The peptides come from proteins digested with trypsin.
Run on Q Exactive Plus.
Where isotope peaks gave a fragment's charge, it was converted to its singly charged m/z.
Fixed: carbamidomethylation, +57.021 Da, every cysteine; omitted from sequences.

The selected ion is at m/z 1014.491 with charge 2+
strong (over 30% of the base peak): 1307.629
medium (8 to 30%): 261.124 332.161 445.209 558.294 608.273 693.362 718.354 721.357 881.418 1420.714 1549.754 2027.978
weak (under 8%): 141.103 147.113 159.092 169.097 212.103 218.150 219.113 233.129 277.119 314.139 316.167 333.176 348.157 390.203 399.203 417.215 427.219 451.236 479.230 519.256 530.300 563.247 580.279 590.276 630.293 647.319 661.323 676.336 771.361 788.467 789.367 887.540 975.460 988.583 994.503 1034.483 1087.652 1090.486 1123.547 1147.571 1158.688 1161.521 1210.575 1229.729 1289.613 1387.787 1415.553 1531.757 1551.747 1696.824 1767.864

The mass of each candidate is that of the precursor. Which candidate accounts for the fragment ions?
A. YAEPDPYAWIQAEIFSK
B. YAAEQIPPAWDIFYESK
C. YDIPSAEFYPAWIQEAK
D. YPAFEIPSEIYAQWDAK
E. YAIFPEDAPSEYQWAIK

Answer: D

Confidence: 99%
Matched peaks:
- 1307.63: y11
- 445.21: internal-PAFE
- 608.27: b5
- 693.36: a6
- 558.29: internal-PAFEI
- 1420.71: y12
- 721.36: b6
- 261.12: b2
- 718.35: y6
- 881.42: y7
- 332.16: b3
- 2027.98: prec
- 1549.75: y13
- 316.17: internal-PAF
- 519.26: y4
- 580.28: a5
- 647.32: y5
- 1696.82: y14
- 451.24: a4
- 1767.86: y15
- 233.13: a2
- 1289.61: y11-H2O
- 169.10: internal-PA
- 479.23: b4
- 427.22: internal-EIPS
- 218.15: y2
- 1210.58: y10
- 333.18: y3
- 994.50: y8
- 277.12: internal-FE
- 661.32: internal-PSEIYA
- 630.29: y5-NH3
- 390.20: internal-FEI
- 348.16: internal-AFE
- 1147.57: b10
- 219.11: internal-AF
- 1123.55: y9
- 1531.76: y13-H2O
- 1034.48: b9
- 159.09: imm. W
- 147.11: y1
- 141.10: internal-PA-CO